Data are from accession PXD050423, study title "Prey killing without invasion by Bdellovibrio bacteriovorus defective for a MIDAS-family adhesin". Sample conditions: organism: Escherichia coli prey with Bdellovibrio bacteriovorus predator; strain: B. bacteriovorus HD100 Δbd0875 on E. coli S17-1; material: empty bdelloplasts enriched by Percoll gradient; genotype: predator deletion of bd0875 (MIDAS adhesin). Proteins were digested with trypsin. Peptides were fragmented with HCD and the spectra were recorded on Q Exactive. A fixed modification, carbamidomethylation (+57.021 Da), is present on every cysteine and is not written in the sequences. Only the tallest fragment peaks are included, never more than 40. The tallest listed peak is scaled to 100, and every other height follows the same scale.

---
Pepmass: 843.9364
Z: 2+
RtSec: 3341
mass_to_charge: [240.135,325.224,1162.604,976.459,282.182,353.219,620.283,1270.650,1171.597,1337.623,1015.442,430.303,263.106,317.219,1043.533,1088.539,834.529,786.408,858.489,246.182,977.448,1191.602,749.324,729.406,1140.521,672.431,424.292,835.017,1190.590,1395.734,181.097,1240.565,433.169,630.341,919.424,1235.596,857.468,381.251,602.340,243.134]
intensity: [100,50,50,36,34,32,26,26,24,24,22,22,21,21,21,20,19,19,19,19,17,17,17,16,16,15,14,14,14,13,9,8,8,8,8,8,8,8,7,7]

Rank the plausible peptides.
APAIVM[Oxidation]DDADLELAVK, probability 0.99

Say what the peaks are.
y2 246.18; y3 317.22; y4 430.30; y6 672.43; y8 858.49; y10 1088.54; y11 1235.60; b3 240.14; b4 353.22; b10 1015.44; y12-CH4SO 1270.65; a4 325.22; int PAI 282.18; int PAIV 381.25

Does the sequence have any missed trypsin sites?
No.